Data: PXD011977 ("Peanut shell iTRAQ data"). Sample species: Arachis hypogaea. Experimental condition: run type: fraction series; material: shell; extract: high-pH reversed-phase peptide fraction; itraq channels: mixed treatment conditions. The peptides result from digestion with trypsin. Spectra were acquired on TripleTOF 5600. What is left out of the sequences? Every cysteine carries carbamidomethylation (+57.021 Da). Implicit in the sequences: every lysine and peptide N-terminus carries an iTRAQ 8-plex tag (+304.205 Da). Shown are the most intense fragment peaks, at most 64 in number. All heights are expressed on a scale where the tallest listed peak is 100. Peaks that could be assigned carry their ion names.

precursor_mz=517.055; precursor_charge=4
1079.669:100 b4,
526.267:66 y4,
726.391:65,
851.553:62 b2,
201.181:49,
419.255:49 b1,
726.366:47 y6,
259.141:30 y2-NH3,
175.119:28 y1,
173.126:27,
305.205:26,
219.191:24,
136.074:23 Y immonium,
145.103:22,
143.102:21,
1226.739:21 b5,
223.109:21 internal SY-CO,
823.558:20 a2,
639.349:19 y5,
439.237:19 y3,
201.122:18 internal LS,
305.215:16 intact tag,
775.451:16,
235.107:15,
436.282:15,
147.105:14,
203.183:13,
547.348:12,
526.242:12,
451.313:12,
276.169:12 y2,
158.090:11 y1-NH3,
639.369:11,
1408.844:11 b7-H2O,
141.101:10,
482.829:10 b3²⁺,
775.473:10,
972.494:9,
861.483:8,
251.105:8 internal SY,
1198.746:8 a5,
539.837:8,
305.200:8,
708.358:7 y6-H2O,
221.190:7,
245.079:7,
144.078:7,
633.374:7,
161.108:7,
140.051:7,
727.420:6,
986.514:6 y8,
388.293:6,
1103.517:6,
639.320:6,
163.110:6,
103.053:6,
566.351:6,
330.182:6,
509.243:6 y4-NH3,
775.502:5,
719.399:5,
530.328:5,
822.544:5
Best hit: NKIDFLSLSYTR
Reliability: 99%
Alternatives: none close
PTMs: only the fixed ones
Elemental formula: C80[13C]14H153N23[15N]2O26
Share of listed intensity explained: 54%
Backbone bonds with an ion: 11 of 11
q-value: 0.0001
Precursor neutral mass: 2064.191 Da
Residues whose order the peaks leave open: none